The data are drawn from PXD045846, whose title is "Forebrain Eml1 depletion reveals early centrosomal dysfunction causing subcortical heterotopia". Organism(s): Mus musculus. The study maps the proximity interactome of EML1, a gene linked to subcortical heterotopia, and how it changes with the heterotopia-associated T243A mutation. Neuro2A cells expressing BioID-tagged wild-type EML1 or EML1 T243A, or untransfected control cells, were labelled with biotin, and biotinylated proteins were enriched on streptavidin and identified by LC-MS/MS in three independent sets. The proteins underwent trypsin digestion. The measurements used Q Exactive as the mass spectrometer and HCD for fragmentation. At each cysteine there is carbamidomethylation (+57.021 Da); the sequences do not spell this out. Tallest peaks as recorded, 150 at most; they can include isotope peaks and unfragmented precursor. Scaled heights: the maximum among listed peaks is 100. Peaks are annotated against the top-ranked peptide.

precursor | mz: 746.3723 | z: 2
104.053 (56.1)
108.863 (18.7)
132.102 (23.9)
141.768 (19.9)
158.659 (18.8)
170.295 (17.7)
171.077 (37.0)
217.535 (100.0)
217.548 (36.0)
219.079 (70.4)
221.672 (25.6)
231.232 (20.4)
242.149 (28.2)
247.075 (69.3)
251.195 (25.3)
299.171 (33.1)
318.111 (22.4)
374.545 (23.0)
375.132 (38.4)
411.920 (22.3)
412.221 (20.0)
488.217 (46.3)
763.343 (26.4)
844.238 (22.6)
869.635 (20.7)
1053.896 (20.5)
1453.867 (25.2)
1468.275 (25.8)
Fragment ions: 132.102 = y1 | 763.343 = y7 | 247.075 = b2 | 318.111 = b3 | 375.132 = b4 | 488.217 = b5 | 219.079 = a2 | 242.149 = internal AGL | 104.053 = Imm-M
Potential peptides: {"DMAGLLKPAACTML": "90%"}
Mods: only the fixed ones; Elemental formula: C63H110N16O19S3; Theoretical neutral mass: 1490.7295 Da; Mass error: +0.3 ppm; Bond coverage: 6 of 13; Observed mass: 1490.730 Da